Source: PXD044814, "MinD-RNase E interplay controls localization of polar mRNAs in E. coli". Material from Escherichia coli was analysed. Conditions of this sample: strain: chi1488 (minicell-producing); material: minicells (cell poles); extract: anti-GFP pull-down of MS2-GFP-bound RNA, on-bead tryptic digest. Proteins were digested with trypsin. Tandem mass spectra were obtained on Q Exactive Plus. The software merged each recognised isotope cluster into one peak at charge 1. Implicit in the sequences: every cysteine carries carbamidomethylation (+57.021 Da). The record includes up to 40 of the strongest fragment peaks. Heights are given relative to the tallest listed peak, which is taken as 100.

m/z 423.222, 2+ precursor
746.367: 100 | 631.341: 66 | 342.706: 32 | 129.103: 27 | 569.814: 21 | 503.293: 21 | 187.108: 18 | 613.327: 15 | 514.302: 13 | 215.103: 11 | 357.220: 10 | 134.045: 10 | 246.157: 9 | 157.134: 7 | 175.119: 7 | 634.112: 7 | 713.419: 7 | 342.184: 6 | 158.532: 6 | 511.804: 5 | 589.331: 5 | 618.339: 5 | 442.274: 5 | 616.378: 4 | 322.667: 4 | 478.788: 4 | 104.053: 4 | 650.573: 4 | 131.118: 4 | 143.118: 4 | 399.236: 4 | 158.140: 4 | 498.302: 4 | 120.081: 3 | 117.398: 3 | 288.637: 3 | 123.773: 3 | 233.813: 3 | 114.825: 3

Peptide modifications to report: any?
No, there is none to report.

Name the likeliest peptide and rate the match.
1. VDIREVD, very likely

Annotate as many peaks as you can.
y1: 134.045
a2: 187.108
b2: 215.103
int(IRE): 399.236
int(IREV): 498.302
b5: 613.327
y5: 631.341
y6: 746.367

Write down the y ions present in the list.
y1, y5 and y6.